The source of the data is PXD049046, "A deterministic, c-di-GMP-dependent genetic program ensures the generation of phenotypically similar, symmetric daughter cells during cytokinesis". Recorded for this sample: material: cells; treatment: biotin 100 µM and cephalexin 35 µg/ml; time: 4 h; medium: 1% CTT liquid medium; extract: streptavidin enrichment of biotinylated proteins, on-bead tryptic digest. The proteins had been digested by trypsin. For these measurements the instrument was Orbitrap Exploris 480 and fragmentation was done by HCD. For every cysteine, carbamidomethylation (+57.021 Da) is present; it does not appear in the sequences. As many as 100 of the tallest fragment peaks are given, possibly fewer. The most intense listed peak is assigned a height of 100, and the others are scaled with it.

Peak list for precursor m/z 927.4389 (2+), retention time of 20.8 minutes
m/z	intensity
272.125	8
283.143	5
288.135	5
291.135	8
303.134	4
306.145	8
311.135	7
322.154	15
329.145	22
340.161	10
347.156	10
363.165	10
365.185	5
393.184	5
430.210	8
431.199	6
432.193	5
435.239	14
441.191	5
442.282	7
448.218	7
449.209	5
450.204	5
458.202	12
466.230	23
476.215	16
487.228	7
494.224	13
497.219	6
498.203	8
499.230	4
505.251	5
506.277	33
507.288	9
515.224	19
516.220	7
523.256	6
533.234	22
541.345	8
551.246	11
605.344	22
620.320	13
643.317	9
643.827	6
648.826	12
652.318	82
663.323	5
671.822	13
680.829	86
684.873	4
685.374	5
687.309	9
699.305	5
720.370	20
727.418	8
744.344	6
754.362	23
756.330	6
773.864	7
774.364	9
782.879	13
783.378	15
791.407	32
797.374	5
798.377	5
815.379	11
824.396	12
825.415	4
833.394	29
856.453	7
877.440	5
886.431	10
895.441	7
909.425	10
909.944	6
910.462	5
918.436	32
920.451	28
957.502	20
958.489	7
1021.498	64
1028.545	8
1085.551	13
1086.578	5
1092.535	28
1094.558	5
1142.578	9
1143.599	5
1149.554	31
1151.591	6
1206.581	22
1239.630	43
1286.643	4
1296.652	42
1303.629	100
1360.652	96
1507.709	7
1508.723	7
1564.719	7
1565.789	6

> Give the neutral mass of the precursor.
1852.863 Da, which is the difference m/z − 1.00728 multiplied by 2.

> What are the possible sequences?
TSTGFGPGGATEADVALM(+15.99)R (confidence 99%)

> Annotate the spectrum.
322.154	y2
435.239	y3
506.277	y4
605.344	y5
720.370	y6
791.407	y7
920.451	y8
1021.498	y9
1092.535	y10
1149.554	y11
1206.581	y12
1303.629	y13
652.318	y13++
1360.652	y14
680.829	y14++
1507.709	y15
754.362	y15++
782.879	y16++
347.156	b4
494.224	b5
551.246	b6
541.345	y5-CH4SO
856.453	y8-CH4SO
957.502	y9-CH4SO
1085.551	y11-CH4SO
1142.578	y12-CH4SO
1239.630	y13-CH4SO
620.320	y13-CH4SO++
643.317	y13-H2O++
1296.652	y14-CH4SO
671.822	y14-H2O++
773.864	y16-H2O++
774.364	y16-NH3++
824.396	y17-H2O++
272.125	b3-H2O
329.145	b4-H2O
476.215	b5-H2O
533.234	b6-H2O
687.309	b8-H2O
466.230	a5
895.441	parent-CH4SO++
918.436	parent-H2O++
288.135	int. TGF-H2O
306.145	int. TGF
363.165	int. TGFG
783.378	y16++ iso1
1508.723	y15 iso1

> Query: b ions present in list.
b4, b5 and b6.

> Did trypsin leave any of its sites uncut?
Count: 0.

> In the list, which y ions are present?
y2, y3, y4, y5, y6, y7, y8, y9, y10, y11, y12, y13, y14, y15 and y16.